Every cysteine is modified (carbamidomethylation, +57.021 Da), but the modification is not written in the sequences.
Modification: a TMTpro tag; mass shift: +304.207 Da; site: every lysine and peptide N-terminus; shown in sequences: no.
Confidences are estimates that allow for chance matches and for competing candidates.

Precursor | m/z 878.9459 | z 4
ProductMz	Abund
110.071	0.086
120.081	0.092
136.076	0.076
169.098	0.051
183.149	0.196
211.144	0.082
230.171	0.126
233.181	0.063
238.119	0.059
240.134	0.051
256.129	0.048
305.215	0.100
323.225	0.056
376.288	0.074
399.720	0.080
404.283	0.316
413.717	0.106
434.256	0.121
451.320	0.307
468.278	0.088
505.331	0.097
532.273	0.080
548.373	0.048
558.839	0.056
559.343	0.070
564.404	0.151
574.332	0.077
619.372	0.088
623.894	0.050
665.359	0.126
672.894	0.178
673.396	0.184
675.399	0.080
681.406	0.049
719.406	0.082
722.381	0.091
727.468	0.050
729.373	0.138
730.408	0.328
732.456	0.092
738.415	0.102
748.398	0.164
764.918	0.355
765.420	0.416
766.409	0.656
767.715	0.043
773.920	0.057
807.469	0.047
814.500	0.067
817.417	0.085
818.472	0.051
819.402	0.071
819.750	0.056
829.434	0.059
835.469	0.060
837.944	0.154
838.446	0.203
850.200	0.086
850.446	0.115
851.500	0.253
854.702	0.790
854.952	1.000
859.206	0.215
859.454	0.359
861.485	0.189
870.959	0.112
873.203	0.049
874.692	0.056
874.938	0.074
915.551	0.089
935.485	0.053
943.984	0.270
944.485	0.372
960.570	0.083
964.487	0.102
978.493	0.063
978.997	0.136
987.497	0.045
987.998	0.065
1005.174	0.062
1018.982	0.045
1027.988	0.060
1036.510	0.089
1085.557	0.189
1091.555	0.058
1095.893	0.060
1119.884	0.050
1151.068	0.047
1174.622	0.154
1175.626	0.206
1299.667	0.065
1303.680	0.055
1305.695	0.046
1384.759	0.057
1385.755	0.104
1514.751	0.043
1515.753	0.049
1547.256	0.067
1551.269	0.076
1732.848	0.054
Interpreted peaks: y1 (451.320) | y2 (564.404) | y3 (727.468) | y4 (814.500) | y5 (915.551) | y10++ (773.920) | y11++ (837.944) | y13++ (943.984) | b1 (404.283) | b2 (505.331) | b4 (619.372) | b5 (732.456) | b7 (960.570) | b8++ (558.839) | b10++ (672.894) | b11++ (730.408) | y11-NH3++ (829.434) | y14-H3PO4++ (978.493) | b12-H3PO4++ (764.918) | b14-H3PO4++ (870.959) | a1 (376.288) | precursor-NH3++++ (874.692) | Y immonium (136.076) | intact tag (305.215) | b8++ iso1 (559.343) | b10++ iso1 (673.396) | b12-H3PO4++ iso1 (765.420) | y11++ iso1 (838.446) | precursor-NH3++++ iso1 (874.938) | y13++ iso1 (944.485) | y14-H3PO4++ iso1 (978.997)
Possible identities:
* VTGGLLDRLDDS[Phospho]PDQCRDSITSYLK (very strong, 99%)
Modified residues: phosphorylation on S12
Backbone bonds with an ion: 16 of 24
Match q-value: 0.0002
Source protein: Ankyrin-3 (ANK3, Q12955)
Residues: 4218-4242
Observed mass: 3511.754 Da

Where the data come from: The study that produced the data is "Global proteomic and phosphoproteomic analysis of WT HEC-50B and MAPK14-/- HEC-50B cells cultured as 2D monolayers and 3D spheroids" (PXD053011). The sample was sourced from Homo sapiens. The digestion used trypsin. The instrument in this experiment was Orbitrap Exploris 480; ions were fragmented by HCD.